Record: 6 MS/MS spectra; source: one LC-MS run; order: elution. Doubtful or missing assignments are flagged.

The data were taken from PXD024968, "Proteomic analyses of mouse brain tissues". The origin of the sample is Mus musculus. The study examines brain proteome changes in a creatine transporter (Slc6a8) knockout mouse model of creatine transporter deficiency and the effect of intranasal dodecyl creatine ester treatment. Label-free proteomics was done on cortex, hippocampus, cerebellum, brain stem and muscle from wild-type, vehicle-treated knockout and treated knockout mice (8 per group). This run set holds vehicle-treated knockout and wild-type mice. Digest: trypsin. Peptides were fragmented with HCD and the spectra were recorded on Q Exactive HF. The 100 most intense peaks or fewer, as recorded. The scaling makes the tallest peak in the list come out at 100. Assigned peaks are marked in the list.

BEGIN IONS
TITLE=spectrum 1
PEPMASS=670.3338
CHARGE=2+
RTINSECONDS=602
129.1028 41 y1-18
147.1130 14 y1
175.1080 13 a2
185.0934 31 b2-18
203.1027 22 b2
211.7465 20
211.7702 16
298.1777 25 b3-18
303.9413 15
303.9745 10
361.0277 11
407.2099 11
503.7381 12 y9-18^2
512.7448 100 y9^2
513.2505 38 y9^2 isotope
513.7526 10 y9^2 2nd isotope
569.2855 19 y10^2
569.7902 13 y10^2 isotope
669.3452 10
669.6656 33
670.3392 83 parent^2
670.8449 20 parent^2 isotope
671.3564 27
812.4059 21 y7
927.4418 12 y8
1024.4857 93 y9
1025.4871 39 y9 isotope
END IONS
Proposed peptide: TTLPDGHREEGK (probable, 90%)
Explained intensity: 80%; Bonds covered: 5 of 11; Protein match: Junctophilin-2 (Jph2, Q9ET78); Order not shown by the fragments: G6-G11

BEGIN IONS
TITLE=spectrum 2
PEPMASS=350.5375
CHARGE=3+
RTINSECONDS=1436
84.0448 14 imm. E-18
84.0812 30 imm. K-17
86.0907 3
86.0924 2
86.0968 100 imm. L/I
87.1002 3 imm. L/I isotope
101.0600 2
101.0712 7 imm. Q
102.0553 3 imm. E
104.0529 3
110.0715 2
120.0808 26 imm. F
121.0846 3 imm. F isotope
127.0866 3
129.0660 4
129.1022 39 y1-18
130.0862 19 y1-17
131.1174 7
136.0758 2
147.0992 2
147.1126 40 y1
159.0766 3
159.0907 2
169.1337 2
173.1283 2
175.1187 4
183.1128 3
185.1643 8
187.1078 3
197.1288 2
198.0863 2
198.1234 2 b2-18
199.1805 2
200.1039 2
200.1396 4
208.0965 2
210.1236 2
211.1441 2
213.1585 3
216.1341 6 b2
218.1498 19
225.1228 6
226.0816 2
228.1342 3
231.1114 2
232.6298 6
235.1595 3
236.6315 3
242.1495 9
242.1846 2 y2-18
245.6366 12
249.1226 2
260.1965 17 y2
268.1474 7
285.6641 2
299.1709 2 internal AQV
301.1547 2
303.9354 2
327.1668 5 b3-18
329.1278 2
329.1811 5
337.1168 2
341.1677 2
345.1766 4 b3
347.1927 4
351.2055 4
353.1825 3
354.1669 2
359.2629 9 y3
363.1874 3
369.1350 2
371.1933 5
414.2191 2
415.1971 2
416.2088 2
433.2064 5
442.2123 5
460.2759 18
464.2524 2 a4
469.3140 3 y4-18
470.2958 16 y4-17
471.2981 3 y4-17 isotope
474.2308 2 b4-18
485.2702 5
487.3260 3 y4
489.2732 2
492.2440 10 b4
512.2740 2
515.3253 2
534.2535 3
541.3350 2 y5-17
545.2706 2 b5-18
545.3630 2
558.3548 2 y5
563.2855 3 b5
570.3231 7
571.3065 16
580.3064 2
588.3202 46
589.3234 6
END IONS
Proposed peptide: SKEFAQVIK (confident, 99%)
Explained intensity: 55%; Bonds covered: 7 of 8; Protein match: Fumarate hydratase, mitochondrial (Fh, P97807); Order not shown by the fragments: S1-K2

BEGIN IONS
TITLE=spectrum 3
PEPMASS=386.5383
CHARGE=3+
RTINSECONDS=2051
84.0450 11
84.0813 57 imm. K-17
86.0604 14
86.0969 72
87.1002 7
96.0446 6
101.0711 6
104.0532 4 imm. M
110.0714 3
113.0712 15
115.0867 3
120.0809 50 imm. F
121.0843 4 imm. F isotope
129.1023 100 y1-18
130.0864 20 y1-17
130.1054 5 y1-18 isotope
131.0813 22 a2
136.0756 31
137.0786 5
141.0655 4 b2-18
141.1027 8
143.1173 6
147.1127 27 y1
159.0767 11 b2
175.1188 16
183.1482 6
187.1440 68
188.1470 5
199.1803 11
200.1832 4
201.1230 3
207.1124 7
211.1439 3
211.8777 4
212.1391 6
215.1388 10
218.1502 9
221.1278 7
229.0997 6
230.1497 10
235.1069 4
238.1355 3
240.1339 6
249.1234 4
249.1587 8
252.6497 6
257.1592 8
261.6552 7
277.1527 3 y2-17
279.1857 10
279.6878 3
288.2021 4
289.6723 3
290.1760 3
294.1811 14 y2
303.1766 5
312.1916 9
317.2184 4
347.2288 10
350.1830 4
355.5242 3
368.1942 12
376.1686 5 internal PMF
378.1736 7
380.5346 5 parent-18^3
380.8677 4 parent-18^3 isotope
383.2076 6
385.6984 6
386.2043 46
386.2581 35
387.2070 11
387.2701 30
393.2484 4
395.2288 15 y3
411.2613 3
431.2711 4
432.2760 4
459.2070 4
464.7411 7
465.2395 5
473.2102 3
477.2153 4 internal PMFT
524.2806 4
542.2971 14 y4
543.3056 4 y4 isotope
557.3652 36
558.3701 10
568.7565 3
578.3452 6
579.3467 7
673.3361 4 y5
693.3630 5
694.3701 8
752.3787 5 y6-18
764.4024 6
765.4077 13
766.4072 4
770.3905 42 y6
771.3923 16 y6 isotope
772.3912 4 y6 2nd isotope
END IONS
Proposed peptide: GTTKPMFTFK (confident, 99%)
Explained intensity: 37%; Bonds covered: 7 of 9; Protein match: Synaptopodin-2 (Synpo2, Q91YE8); Order not shown by the fragments: G1-T2, T3-K4

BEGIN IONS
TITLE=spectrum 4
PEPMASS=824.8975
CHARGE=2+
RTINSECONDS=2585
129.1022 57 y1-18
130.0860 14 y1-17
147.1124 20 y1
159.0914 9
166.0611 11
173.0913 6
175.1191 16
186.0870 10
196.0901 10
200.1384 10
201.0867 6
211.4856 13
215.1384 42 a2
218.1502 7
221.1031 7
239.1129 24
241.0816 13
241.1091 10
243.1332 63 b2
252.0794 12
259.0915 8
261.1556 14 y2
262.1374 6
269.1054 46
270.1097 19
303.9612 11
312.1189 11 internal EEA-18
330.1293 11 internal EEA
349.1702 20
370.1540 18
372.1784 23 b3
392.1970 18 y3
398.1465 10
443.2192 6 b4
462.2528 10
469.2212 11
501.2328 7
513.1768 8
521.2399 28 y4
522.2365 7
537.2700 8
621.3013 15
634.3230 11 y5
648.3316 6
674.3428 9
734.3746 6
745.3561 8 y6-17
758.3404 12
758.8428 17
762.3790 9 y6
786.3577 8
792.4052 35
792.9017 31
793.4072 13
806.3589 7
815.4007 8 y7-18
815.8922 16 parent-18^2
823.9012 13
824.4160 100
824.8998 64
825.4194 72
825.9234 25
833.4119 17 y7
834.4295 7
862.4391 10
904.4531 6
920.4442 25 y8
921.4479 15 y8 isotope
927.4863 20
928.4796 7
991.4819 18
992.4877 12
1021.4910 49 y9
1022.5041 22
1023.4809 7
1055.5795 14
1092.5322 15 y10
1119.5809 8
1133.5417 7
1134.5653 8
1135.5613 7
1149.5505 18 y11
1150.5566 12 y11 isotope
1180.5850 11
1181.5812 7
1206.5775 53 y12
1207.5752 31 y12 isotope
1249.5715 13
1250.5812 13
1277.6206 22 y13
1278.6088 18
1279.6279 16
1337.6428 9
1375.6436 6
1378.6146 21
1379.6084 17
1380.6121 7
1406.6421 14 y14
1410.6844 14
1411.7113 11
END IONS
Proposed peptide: LEEAGGATSAQIEMNK (confident, 99%)
Explained intensity: 36%; Bonds covered: 14 of 15; Order not shown by the fragments: L1-E2
Probable second peptide in the scan: GQDDLKEQLAM[Oxidation]VER, 2+, precursor 824.40. Ions: y1 175.12, b2 186.09, y5 621.30, b7 786.36, y7 862.44, y8 991.48, y9 1119.58

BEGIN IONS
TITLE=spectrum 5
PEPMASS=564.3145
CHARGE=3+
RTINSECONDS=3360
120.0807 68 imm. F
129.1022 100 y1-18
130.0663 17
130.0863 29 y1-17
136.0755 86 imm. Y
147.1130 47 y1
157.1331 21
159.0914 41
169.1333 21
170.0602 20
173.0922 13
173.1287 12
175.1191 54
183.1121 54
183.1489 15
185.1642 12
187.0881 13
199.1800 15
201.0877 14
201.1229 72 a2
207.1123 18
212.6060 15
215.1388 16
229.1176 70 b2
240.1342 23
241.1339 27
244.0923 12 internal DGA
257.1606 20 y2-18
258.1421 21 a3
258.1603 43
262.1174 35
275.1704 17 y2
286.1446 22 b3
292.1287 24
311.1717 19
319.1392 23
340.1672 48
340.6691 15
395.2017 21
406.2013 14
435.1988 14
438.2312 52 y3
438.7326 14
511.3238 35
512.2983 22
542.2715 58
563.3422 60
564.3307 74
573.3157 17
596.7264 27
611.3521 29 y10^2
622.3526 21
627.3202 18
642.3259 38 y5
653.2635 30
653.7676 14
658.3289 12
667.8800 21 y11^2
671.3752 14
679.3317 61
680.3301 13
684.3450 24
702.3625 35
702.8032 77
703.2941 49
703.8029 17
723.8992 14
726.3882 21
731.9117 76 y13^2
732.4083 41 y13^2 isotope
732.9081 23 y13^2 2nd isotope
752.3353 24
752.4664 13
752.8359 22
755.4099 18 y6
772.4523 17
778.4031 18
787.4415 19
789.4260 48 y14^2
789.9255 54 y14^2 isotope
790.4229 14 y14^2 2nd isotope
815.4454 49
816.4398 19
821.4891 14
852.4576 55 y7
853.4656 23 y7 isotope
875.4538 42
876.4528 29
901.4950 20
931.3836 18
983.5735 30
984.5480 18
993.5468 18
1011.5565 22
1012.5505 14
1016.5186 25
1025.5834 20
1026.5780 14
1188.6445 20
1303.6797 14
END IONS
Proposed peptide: LDGALNRVPIGFYQK (confident, 99%)
Explained intensity: 36%; Bonds covered: 11 of 14; Protein match: Phosphorylase b kinase regulatory subunit alpha, skeletal muscle isoform (Phka1, P18826); Order not shown by the fragments: N6-V8, G11-F12

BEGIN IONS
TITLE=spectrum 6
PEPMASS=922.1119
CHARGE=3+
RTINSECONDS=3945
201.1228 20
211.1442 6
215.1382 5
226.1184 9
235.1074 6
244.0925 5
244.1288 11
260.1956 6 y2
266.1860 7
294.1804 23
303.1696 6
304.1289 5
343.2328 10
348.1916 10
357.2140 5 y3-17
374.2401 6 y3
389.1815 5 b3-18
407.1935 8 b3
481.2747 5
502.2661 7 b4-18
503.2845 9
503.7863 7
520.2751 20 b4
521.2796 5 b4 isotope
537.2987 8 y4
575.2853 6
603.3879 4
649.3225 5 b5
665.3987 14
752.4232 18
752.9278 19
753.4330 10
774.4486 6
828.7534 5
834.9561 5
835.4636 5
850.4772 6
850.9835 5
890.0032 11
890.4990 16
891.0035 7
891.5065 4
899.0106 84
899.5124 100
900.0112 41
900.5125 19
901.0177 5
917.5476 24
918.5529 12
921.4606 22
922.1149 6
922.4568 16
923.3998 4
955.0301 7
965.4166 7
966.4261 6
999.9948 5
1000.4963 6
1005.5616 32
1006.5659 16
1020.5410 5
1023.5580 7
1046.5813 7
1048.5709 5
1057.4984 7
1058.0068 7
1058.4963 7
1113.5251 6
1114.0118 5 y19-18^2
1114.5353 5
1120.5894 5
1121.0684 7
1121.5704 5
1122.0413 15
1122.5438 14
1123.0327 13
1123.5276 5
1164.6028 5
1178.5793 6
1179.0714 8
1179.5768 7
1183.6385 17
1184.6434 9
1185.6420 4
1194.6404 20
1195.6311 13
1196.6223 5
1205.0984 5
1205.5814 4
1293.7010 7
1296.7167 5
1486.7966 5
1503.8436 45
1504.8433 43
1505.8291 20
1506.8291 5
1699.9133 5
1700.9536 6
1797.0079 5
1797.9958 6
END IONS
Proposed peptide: YDKIEDMAM[Oxidation]MTHLHEPGVLYNLK (possible, 40%); alternatively YDKIEDMAMM[Oxidation]THLHEPGVLYNLK (possible, 40%)